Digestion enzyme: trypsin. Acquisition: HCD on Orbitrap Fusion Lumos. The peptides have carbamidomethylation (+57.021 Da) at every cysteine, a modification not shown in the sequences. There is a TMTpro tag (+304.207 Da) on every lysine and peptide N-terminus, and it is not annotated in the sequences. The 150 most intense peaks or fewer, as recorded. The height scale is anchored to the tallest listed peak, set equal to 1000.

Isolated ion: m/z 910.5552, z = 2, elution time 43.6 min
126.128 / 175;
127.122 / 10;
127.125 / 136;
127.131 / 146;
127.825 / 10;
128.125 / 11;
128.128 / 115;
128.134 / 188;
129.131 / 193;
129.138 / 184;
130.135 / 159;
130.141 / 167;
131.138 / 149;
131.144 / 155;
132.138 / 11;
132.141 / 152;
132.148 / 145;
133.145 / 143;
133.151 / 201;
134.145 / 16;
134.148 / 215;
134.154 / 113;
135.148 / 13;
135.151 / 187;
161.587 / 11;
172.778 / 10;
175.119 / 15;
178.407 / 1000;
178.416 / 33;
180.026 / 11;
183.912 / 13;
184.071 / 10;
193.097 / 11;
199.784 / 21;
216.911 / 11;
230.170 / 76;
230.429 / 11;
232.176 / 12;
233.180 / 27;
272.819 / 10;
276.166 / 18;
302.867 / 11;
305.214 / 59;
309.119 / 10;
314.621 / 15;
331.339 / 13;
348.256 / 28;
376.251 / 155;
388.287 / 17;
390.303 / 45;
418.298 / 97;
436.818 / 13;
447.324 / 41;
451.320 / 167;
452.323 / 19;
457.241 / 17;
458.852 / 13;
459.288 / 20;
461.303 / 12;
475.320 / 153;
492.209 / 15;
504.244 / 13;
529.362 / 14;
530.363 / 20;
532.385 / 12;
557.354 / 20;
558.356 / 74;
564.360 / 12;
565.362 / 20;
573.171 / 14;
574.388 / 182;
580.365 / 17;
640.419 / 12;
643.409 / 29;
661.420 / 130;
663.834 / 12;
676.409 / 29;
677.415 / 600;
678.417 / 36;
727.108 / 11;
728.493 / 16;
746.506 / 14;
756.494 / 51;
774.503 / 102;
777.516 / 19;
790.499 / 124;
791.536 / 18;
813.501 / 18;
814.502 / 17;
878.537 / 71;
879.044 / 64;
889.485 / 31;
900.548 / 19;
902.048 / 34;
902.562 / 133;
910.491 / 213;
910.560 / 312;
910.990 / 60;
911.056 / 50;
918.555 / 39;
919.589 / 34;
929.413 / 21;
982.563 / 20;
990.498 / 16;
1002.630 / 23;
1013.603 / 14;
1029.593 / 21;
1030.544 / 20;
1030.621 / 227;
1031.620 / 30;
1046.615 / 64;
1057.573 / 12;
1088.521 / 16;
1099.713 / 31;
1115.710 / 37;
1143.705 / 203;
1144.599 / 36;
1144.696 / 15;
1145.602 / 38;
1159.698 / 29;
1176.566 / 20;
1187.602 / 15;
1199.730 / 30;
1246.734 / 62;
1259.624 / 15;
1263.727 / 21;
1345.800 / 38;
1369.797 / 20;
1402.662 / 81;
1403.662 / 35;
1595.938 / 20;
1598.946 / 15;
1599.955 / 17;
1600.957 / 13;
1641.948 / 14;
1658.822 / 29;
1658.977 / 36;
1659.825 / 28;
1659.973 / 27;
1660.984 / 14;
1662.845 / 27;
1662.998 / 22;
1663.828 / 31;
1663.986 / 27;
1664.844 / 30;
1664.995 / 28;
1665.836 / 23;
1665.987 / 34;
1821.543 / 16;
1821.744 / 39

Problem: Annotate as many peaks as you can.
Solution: 451.320 y1 +K, 580.365 y2 +E, 677.415 y3 +P, 790.499 y4 +L, 918.555 y5 +Q, 1046.615 y6 +Q, 1159.698 y7 +L, 1246.734 y8 +S, 1345.800 y9 +V, 376.251 b1 +A, 475.320 b2 +V, 574.388 b3 +V, 661.420 b4 +S, 774.503 b5 +L, 902.562 b6 +Q, 1030.621 b7 +Q, 1143.705 b8 +L, 1369.797 b10 +PE, 900.548 y5-H2O, 1029.593 y6-NH3, 643.409 b4-H2O, 756.494 b5-H2O, 1013.603 b7-NH3, 348.256 a1, 447.324 a2, 746.506 a5, 1002.630 a7, 1115.710 a8, 902.048 precursor-NH3^2+, 910.560 precursor^2+, 457.241 internal SLQQ, 305.214 tag ion, 126.128 reporter, 127.122 reporter, 127.125 reporter, 127.131 reporter, 128.125 reporter, 128.128 reporter, 128.134 reporter, 129.131 reporter, 129.138 reporter, 130.135 reporter, 130.141 reporter, 131.138 reporter, 131.144 reporter, 132.138 reporter, 132.141 reporter, 132.148 reporter, 133.145 reporter, 133.151 reporter, 134.145 reporter, 134.148 reporter, 134.154 reporter, 135.148 reporter, 135.151 reporter, 452.323 y1 isotope, 678.417 y3 isotope, 911.056 precursor^2+ isotope, 1031.620 b7 isotope

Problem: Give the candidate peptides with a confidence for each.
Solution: AVVSLQQLPEK (90%)

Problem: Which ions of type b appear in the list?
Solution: b1, b2, b3, b4, b5, b6, b7, b8 and b10.

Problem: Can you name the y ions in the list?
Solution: y1, y2, y3, y4, y5, y6, y7, y8 and y9.